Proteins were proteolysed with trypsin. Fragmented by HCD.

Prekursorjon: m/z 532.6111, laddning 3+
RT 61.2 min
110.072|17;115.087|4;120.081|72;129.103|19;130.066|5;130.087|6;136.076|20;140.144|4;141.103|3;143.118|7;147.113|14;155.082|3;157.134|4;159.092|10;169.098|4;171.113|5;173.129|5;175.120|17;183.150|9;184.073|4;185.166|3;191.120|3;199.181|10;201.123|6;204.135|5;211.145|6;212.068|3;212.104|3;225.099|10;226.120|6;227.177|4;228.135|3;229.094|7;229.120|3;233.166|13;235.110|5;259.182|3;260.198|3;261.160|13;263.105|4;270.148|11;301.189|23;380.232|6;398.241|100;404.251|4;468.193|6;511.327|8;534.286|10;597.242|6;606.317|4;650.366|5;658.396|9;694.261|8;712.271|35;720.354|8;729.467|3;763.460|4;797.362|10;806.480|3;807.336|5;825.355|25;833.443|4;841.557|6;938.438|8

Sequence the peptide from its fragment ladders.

Charge 3+ and m/z 532.6111 put the neutral mass of the precursor at 1594.811 Da.

Starting from water plus a proton (19.018), the y series reads from the C-terminus:
y1 147.113: +128.095 = K
y2 204.135: +57.022 = G
y3 301.189: +97.054 = P
y4 398.241: +97.052 = P
y5 511.327: +113.086 = L/I
y6 658.396: +147.069 = F
What remains between the final y ion and the whole peptide (MH+)? 937.42 = a gap, not read here

b-ion series, N-terminus onward, starting at 1.007 (a proton):
b2 225.099: +224.092 = possibly H + S (order not shown)
b ion 597.242: +372.143 = maybe W + W
b ion 712.271: +115.029 = D
b ion 825.355: +113.084 = L/I
b ion 938.438: +113.083 = L/I

These steps get as far as <gap 224.092><gap 372.143>DLLFLPPGK, leaving the gaps open. Each L may be isoleucine.

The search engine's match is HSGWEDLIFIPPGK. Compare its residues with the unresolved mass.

224.092: HS, 224.091 by calculation
372.143: GWE, 372.143 by calculation
Calculated mass 1594.814 Da; observed 1594.811 Da.

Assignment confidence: 99%
Annotation: imm. H (110.07), imm. F (120.08), y1-H2O (129.10), y1-NH3 (130.09), y1 (147.11), PG internal (155.08), imm. W (159.09), IP-CO internal (183.15), LI-CO internal (199.18), DL-CO internal (201.12), y2 (204.14), IP internal (211.15), b2 (225.10), LI internal (227.18), DL internal (229.12), IF-CO internal (233.17), IF internal (261.16), y3 (301.19), y4-H2O (380.23), y4 (398.24), y5 (511.33), b5 (597.24), y6 (658.40), b6-H2O (694.26), b6 (712.27), a7 (797.36), b7 (825.36), b8 (938.44)